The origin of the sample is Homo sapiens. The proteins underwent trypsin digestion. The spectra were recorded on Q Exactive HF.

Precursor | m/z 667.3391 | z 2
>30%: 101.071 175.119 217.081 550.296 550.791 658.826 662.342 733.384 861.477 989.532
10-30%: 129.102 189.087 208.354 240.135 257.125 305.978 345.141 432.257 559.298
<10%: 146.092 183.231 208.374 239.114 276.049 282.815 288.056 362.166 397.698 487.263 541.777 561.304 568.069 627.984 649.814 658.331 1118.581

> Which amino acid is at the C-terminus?
Arginine (R).

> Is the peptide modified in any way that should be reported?
Modifications to report: none.

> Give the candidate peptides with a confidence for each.
SEQQKATEKER
Confidence: 99%

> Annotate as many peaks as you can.
733.384	y6
550.791	y9-NH3++
861.477	y7
550.296	y9-H2O++
662.342	y5
658.826	parent-NH3++
175.119	y1
217.081	b2
101.071	immonium Q
989.532	y8
257.125	QQ internal
432.257	y3
345.141	b3
559.298	y9++
189.087	a2
561.304	y4
658.331	parent-H2O++

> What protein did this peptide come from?
Nuclear mitotic apparatus protein 1 (NUMA1, Q14980), residues 682 to 692.

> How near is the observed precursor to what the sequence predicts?
The m/z calculates to 667.3390, so the error is +0.2 ppm.

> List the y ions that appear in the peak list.
y1, y3, y4, y5, y6, y7, y8 and y9.